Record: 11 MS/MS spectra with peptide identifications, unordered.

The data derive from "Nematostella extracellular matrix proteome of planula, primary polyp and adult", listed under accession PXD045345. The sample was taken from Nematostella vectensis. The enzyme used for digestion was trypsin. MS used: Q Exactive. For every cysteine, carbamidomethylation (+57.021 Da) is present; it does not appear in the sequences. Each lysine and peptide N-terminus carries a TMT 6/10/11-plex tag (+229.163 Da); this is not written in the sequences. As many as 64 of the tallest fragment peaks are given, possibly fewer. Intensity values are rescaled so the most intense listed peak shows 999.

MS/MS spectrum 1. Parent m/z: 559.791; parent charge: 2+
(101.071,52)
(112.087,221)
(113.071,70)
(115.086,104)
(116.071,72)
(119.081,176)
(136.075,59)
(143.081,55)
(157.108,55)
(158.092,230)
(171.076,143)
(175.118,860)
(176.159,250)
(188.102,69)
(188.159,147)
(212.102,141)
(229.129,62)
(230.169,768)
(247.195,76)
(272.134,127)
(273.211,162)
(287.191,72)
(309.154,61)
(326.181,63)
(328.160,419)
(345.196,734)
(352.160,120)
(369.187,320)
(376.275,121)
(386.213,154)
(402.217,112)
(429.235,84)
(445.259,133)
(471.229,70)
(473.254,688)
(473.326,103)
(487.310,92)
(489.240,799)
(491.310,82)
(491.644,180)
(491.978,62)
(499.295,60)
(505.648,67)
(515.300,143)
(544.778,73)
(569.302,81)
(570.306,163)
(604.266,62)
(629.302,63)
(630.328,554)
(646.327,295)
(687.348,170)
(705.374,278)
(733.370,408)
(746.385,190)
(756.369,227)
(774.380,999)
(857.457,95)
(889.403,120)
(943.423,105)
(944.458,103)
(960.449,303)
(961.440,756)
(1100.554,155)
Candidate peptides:
* DQPYPNR: 98%
Modified residues: only the fixed ones | Intensity explained: 48%
Identified fragments: 101.071: immonium Q, 112.087: immonium R-17, 136.075: immonium Y, 157.108: y1-18, 158.092: y1-17, 175.118: y1, 230.169: whole tag, 272.134: y2-17, 345.196: b1, 369.187: y3-17, 386.213: y3, 445.259: a2, 473.254: b2, 570.306: b3, 629.302: y5-17, 646.327: y5, 705.374: a4, 733.370: b4, 774.380: y6, 944.458: b6

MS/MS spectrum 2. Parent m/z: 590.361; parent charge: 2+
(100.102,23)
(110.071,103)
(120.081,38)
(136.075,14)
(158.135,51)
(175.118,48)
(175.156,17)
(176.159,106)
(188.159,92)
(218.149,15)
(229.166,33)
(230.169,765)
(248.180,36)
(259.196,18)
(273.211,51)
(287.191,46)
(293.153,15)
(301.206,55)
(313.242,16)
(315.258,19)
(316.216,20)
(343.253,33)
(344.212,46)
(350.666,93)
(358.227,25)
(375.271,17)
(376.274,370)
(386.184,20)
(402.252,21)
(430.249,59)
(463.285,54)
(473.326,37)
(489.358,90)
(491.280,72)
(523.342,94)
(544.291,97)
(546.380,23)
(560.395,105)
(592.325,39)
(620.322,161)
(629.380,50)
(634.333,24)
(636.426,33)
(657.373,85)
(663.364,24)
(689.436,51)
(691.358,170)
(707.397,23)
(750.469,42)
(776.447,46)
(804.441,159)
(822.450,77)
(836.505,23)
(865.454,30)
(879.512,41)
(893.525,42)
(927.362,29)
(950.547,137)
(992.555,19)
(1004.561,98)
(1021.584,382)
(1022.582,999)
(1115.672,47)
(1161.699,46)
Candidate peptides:
* GGFEALK: 99%
Modified residues: only the fixed ones | Intensity explained: 41%
Identified fragments: 120.081: immonium F, 230.169: whole tag, 259.196: a1, 287.191: b1, 316.216: a2, 344.212: b2, 376.274: y1, 463.285: a3, 489.358: y2, 491.280: b3, 560.395: y3, 592.325: a4, 620.322: b4, 663.364: a5, 689.436: y4, 691.358: b5, 776.447: a6, 804.441: b6, 836.505: y5, 893.525: y6

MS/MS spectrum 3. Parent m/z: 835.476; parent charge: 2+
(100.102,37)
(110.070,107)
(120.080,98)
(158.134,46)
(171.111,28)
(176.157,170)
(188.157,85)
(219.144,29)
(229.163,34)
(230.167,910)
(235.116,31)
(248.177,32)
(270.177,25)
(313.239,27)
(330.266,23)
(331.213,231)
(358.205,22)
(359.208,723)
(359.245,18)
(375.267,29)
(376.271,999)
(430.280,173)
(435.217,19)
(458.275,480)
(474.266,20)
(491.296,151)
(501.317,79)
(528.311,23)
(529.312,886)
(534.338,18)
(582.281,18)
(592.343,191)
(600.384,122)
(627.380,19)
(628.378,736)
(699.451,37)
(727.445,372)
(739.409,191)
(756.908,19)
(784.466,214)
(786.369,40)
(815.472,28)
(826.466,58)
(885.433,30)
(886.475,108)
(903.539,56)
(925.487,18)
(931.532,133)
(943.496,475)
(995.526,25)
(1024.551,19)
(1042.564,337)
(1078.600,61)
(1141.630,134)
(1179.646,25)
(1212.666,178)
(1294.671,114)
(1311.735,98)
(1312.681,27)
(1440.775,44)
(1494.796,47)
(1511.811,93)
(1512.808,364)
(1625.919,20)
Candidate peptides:
* EVAVVGFFTDK: 99%
Modified residues: only the fixed ones | Intensity explained: 85%
Identified fragments: 120.080: immonium F, 171.111: int(VA), 230.167: whole tag, 270.177: int(VAV), 331.213: a1, 359.208: b1, 359.245: y1-17, 376.271: y1, 430.280: a2, 458.275: b2, 474.266: y2-17, 491.296: y2, 501.317: a3, 529.312: b3, 592.343: y3, 600.384: a4, 628.378: b4, 699.451: a5, 727.445: b5, 739.409: y4, 784.466: b6, 826.466: prec-18(2+), 886.475: y5, 903.539: a7, 925.487: y6-18, 931.532: b7, 943.496: y6, 1024.551: y7-18, 1042.564: y7, 1078.600: b8, 1141.630: y8, 1179.646: b9, 1212.666: y9, 1294.671: b10, 1311.735: y10

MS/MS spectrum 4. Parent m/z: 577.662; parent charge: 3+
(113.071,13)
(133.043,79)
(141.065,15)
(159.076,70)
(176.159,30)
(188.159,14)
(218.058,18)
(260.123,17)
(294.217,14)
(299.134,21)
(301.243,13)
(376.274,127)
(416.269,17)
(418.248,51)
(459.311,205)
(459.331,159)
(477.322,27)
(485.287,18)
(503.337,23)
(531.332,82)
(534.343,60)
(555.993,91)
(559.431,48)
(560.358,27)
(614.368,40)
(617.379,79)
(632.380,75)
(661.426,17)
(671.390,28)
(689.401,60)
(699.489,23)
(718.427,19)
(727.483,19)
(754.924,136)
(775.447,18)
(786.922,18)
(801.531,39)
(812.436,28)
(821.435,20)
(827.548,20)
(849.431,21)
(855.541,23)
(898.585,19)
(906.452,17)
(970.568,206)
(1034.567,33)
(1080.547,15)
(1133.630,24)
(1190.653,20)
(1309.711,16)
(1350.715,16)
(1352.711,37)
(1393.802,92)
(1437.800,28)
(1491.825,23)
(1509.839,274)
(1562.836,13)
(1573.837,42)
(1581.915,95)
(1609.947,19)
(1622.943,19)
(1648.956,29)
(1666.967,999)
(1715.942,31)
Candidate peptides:
* KGM[+15.9949]QDYGTK: 90%
Modified residues: oxidation on M3 | Intensity explained: 21%
Identified fragments: 294.217: b1(2+), 376.274: y1, 459.311: y2-18, 477.322: y2, 534.343: y3, 559.431: a1, 727.483: b3-64, 812.436: y5, 855.541: b4-64, 970.568: b5-64, 1034.567: b5, 1080.547: y8-64, 1133.630: b6-64, 1190.653: b7-64

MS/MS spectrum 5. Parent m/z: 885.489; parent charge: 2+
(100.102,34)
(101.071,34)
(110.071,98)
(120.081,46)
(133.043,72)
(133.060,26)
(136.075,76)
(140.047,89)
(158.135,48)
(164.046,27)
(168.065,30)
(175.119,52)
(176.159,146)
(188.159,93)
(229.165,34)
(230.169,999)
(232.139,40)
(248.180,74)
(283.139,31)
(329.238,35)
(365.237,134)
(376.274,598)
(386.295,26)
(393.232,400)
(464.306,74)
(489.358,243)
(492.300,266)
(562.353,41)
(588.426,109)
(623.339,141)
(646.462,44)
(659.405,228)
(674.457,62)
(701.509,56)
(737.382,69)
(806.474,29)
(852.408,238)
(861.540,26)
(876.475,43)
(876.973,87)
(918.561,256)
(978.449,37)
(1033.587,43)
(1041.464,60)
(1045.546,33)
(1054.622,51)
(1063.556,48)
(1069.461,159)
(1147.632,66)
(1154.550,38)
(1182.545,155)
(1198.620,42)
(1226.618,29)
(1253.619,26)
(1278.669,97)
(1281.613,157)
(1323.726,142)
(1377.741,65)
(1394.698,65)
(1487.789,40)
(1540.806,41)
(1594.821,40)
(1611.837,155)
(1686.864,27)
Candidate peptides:
* YVMNDGCLVIK: 99%
Modified residues: only the fixed ones | Intensity explained: 70%
Identified fragments: 133.043: immonium C(cam), 136.075: immonium Y, 230.169: whole tag, 365.237: a1, 376.274: y1, 393.232: b1, 464.306: a2, 489.358: y2, 492.300: b2, 588.426: y3, 623.339: b3, 701.509: y4, 737.382: b4, 852.408: b5, 861.540: y5, 876.475: prec-18(2+), 876.973: prec-17(2+), 918.561: y6, 1033.587: y7, 1041.464: a7, 1069.461: b7, 1147.632: y8, 1154.550: a8, 1182.545: b8, 1253.619: a9, 1278.669: y9, 1281.613: b9, 1377.741: y10, 1394.698: b10

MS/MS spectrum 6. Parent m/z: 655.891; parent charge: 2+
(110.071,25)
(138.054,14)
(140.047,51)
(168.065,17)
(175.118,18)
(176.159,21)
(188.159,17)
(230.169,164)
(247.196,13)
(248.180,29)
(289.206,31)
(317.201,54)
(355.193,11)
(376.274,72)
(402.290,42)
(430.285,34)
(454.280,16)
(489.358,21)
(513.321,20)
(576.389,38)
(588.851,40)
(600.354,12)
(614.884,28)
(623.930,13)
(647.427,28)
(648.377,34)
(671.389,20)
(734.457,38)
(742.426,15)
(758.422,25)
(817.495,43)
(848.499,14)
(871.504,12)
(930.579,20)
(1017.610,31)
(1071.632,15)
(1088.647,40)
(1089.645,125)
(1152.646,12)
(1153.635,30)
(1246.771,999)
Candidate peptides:
* SLM[+15.9949]SASIK: 99%
Modified residues: oxidation on M3 | Intensity explained: 29%
Identified fragments: 230.169: whole tag, 289.206: a1, 317.201: b1, 376.274: y1, 402.290: a2, 430.285: b2, 489.358: y2, 513.321: b3-64, 576.389: y3, 600.354: b4-64, 647.427: y4, 671.389: b5-64, 734.457: y5, 758.422: b6-64, 817.495: y6-64, 871.504: b7-64, 930.579: y7-64

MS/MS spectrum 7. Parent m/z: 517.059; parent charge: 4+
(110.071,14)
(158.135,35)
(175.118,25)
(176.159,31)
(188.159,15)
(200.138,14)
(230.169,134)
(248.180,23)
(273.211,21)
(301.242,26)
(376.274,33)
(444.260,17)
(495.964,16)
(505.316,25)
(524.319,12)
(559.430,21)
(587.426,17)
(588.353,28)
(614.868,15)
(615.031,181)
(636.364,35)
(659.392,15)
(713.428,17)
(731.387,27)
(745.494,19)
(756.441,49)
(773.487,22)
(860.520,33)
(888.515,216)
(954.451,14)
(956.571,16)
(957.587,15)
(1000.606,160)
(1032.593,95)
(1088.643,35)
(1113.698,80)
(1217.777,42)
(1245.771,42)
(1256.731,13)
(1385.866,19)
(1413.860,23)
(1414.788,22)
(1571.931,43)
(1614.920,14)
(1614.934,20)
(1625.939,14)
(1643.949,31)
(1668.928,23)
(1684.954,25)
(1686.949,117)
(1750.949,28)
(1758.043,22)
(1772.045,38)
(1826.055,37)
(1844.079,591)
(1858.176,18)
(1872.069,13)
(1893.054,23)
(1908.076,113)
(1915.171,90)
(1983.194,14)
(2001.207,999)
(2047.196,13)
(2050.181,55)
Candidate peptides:
* KGEDKPAM[+15.9949]EK: 90%
Modified residues: oxidation on M8 | Intensity explained: 22%
Identified fragments: 230.169: whole tag, 376.274: y1, 505.316: y2, 559.430: a1, 587.426: b1, 588.353: y3-64, 659.392: y4-64, 731.387: y9-17(2+), 745.494: a3, 756.441: y5-64, 773.487: b3, 860.520: a4, 888.515: b4, 1113.698: y6-64, 1217.777: a5, 1245.771: b5, 1385.866: a7, 1413.860: b7, 1414.788: y9-64, 1625.939: b9-64

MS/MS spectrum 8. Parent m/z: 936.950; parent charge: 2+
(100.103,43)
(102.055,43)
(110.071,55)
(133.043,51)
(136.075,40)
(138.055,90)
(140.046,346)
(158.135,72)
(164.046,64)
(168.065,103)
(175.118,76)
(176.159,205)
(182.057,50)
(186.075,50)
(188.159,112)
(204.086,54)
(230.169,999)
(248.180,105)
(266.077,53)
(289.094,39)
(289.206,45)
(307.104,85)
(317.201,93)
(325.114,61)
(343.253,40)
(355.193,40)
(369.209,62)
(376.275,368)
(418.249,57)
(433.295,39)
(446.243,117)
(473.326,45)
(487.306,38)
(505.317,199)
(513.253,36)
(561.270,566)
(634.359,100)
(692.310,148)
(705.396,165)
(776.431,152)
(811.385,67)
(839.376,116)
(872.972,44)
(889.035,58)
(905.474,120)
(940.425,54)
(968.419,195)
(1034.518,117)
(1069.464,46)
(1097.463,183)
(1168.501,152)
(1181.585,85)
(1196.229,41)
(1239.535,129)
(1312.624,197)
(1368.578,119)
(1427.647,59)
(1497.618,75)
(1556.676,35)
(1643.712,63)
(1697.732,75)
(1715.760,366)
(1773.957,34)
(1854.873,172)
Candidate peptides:
* SEDMFEEAAEEK: 99%
Modified residues: only the fixed ones | Intensity explained: 62%
Identified fragments: 102.055: immonium E, 230.169: whole tag, 289.206: a1, 317.201: b1, 376.275: y1, 418.249: a2, 446.243: b2, 487.306: y2-18, 505.317: y2, 561.270: b3, 634.359: y3, 692.310: b4, 705.396: y4, 776.431: y5, 811.385: a5, 839.376: b5, 905.474: y6, 940.425: a6, 968.419: b6, 1034.518: y7, 1069.464: a7, 1097.463: b7, 1168.501: b8, 1181.585: y8, 1239.535: b9, 1312.624: y9, 1368.578: b10, 1427.647: y10, 1497.618: b11

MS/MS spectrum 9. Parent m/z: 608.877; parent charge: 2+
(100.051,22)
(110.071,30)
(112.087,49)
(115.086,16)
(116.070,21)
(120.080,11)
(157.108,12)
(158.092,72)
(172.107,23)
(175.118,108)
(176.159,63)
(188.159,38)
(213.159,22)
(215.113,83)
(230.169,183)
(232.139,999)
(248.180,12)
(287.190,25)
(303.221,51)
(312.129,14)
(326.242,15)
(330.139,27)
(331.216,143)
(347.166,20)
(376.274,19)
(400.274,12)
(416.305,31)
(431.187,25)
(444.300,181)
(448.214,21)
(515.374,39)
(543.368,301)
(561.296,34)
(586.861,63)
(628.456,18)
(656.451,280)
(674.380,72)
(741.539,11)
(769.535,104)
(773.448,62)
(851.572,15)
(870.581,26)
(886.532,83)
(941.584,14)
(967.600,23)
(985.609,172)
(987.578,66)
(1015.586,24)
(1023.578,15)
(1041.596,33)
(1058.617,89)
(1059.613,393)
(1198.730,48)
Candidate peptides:
* TLVIITDGR: 99%
Modified residues: only the fixed ones | Intensity explained: 75%
Identified fragments: 112.087: immonium R-17, 157.108: y1-18, 158.092: y1-17, 175.118: y1, 213.159: int(LV), 215.113: y2-17, 230.169: whole tag, 232.139: y2, 303.221: a1, 326.242: int(LVI), 330.139: y3-17, 331.216: b1, 347.166: y3, 416.305: a2, 431.187: y4-17, 444.300: b2, 448.214: y4, 515.374: a3, 543.368: b3, 561.296: y5, 628.456: a4, 656.451: b4, 674.380: y6, 741.539: a5, 769.535: b5, 773.448: y7, 870.581: b6, 886.532: y8, 967.600: b7-18, 985.609: b7

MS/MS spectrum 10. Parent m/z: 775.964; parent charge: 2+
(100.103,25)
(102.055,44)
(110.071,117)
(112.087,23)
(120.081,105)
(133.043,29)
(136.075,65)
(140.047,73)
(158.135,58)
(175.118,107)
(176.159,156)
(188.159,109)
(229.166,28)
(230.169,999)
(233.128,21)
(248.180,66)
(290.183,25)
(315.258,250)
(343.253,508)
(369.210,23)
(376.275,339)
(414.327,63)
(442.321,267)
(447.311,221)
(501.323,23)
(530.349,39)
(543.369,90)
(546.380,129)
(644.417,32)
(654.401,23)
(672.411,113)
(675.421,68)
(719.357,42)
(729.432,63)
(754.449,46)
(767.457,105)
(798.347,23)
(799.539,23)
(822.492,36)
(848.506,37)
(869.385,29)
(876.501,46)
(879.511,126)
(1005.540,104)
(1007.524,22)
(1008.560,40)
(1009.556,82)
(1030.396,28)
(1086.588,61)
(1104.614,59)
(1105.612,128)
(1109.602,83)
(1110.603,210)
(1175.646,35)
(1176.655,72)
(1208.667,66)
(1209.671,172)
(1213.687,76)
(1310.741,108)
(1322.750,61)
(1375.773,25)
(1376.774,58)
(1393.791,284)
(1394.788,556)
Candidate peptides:
* LVTEGFEVAK: 99%
Modified residues: only the fixed ones | Intensity explained: 55%
Identified fragments: 102.055: immonium E, 120.081: immonium F, 230.169: whole tag, 315.258: a1, 343.253: b1, 376.275: y1, 414.327: a2, 442.321: b2, 447.311: y2, 543.369: b3, 546.380: y3, 644.417: a4, 654.401: b4-18, 672.411: b4, 675.421: y4, 729.432: b5, 822.492: y5, 848.506: a6, 876.501: b6, 879.511: y6, 1005.540: b7, 1008.560: y7, 1104.614: b8, 1109.602: y8, 1175.646: b9, 1208.667: y9

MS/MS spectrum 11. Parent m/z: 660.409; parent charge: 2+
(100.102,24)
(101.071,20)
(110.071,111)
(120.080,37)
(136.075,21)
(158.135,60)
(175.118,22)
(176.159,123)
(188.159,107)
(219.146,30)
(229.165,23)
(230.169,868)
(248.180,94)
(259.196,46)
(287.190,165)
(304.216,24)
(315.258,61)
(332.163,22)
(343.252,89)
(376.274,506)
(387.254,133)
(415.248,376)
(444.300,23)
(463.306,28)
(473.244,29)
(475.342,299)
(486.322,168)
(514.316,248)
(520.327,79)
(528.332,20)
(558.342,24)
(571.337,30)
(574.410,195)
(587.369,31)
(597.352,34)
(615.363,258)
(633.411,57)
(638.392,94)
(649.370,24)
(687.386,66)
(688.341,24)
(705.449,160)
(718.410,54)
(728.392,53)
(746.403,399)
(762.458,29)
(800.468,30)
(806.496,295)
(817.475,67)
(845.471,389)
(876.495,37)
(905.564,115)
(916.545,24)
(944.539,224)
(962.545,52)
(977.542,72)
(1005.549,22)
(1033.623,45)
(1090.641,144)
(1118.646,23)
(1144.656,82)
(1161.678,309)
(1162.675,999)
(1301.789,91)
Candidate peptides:
* LTNELGSK: 90%
Modified residues: only the fixed ones | Intensity explained: 23%
Identified fragments: 230.169: whole tag, 315.258: a1, 343.252: b1, 376.274: y1, 444.300: b2, 463.306: y2, 520.327: y3, 558.342: b3, 633.411: y4, 687.386: b4, 762.458: y5, 800.468: b5, 876.495: y6, 977.542: y7